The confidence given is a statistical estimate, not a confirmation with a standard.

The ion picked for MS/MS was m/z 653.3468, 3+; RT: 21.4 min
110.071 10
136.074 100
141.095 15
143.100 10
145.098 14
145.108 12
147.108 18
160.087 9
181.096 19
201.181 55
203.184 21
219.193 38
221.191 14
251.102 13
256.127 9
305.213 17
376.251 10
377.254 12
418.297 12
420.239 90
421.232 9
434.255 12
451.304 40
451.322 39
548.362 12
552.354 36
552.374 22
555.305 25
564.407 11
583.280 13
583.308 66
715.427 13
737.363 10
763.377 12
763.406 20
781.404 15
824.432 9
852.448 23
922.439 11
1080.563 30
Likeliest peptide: [iTRAQ8plex]-DYPTAIDYYTK[iTRAQ8plex]
ID confidence: confident
Also possible: nothing close
Elemental formula: C77[13C]14H136N18[15N]2O27
Monoisotopic mass: 1957.0294 Da
Bonds covered: 8 of 10
What each peak is:
  136.074 immonium Y
  420.239 b1
  583.308 b2
  451.322 y1
  1080.563 b7
  555.305 a2
  852.448 b5
  552.374 y2
  763.406 b4-H2O
  305.213 intact tag
  781.404 b4
  715.427 y3

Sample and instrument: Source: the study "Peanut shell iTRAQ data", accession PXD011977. Species of origin: Arachis hypogaea. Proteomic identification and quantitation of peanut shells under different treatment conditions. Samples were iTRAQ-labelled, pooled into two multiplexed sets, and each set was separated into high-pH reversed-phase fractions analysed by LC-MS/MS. Experimental condition: run type: fraction series; material: shell; extract: high-pH reversed-phase peptide fraction; itraq channels: mixed treatment conditions. The digesting enzyme was trypsin. Measurements were performed with TripleTOF 5600 as the instrument.